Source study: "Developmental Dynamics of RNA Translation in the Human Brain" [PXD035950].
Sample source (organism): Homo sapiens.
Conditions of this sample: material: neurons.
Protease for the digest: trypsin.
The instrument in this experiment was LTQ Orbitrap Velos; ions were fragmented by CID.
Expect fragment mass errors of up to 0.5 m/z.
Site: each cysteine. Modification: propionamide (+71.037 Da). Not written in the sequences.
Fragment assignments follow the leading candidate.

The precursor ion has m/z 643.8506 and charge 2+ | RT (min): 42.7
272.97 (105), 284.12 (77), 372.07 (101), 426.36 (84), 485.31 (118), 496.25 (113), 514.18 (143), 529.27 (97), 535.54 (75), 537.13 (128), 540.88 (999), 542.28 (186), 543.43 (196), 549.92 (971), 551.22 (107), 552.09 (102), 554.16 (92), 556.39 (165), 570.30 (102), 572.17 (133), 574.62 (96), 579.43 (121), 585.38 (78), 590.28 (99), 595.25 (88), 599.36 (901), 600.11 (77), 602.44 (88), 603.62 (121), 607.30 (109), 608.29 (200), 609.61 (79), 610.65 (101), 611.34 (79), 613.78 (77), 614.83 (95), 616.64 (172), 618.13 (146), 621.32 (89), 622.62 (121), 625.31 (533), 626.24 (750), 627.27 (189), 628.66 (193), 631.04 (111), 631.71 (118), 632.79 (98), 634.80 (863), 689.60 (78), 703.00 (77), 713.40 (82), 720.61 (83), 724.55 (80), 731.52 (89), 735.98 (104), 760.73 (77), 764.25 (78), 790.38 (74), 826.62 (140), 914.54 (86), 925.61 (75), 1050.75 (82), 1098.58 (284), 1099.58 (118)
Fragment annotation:
| m/z | ion |
|---|---|
| 731.52 | y8 |
| 284.12 | b3 |
| 556.39 | b6 |
| 724.55 | b8 |
| 1098.58 | b12 |
| 549.92 | b12(2+) |
| 713.40 | y8-H2O |
| 599.36 | b13(2+) or y13-H2O(2+) |
| 634.80 | parent-H2O(2+) |
| 1099.58 | b12 iso1 |
Possible sequences:
1) ALVSGKPAESSAVA	99%
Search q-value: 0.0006
Source protein: NADH dehydrogenase [ubiquinone] 1 alpha subcomplex subunit 7 (NDUFA7, O95182)
Organism: Homo sapiens
Precursor neutral mass: 1285.687 Da
Specificity: one end was not made by the enzyme
Stretches of unproven order: A1-V3, S4-K6, P7-A8, E9-A12, V13-A14